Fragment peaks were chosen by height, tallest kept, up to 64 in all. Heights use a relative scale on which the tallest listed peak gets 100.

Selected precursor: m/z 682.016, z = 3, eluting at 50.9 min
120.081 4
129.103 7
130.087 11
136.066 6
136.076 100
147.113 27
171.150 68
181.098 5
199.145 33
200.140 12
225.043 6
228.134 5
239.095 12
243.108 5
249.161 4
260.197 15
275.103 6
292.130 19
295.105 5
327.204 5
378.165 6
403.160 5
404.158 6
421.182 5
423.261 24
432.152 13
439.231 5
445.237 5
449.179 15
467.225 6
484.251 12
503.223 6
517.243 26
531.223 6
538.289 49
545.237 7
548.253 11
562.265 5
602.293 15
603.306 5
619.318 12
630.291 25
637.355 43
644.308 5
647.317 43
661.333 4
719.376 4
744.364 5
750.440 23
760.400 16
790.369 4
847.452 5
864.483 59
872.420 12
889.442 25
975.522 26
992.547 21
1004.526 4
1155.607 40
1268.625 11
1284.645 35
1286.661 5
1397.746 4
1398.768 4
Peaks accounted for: imm. Y = 136.076, a2 = 171.150, y7 = 864.483, y4 = 538.289, b7 = 647.317, y5 = 637.355, y9 = 1155.607, y10 = 1284.645, b2 = 199.145, y1 = 147.113, y8-NH3 = 975.522, b7-NH3 = 630.291, b9 = 889.442, y3 = 423.261, y6 = 750.440, y8 = 992.547, int YQ = 292.130, b8 = 760.400, y2 = 260.197, b9-NH3 = 872.420, int NL-CO = 200.140, b6 = 484.251, a7 = 619.318, y1-NH3 = 130.087, y1-H2O = 129.103, b6-NH3 = 467.225, int VDY = 378.165, int NLV = 327.204, int NL = 228.134, y7-NH3 = 847.452, int QN = 243.108, y11 = 1397.746
Rank 1: VVGGGNYIEYQNLVDYIK
Conf.: 99%
Chemical formula: C94H142N22O29 | Calculated monoisotopic mass: 2043.0313 Da | Backbone bonds with an ion: 13 of 17 | Protein match: Sec1 family domain-containing protein 1 (SCFD1, Q8WVM8) | Protein positions: 595-612 | Measured neutral mass: 2043.026 Da | Order not fixed by the main ion series: G3-N6

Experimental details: Sample organism: Homo sapiens. Peptide fragmentation: HCD.